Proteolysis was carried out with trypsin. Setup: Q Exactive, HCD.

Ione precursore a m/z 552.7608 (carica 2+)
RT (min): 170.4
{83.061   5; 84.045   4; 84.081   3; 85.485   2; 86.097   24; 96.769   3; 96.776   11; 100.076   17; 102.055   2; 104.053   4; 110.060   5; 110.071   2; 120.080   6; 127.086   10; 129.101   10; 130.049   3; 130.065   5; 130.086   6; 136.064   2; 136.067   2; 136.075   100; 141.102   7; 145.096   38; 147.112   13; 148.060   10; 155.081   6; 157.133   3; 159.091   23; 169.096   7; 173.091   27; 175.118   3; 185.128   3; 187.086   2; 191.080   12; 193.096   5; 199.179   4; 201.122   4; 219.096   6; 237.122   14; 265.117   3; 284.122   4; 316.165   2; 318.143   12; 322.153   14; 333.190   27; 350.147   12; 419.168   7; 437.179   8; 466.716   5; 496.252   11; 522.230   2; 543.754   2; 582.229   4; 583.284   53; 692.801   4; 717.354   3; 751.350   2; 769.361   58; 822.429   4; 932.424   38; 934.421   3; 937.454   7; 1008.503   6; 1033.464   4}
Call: ATYWSYWK
Match confidence: confident
Mods: none
Calculated monoisotopic mass: 1103.5076 Da
Explained intensity: 71%
Bond coverage: 7 of 7
Residues whose order the peaks leave open: none
Peaks accounted for: 84.081 [Imm-K-NH3]; 129.101 [y1-H2O]; 130.086 [y1-NH3]; 136.075 [Imm-Y]; 145.096 [a2]; 147.112 [y1]; 155.081 [b2-H2O]; 159.091 [Imm-W]; 173.091 [b2]; 237.122 [TY-CO internal]; 265.117 [TY internal]; 316.165 [y2-NH3]; 318.143 [b3-H2O]; 322.153 [YW-CO internal]; 333.190 [y2]; 350.147 [YW internal]; 419.168 [YWS-H2O internal]; 437.179 [YWS internal]; 466.716 [y6^2+]; 496.252 [y3]; 522.230 [b4]; 543.754 [p-H2O^2+]; 583.284 [y4]; 751.350 [y5-H2O]; 769.361 [y5]; 932.424 [y6]; 1033.464 [y7]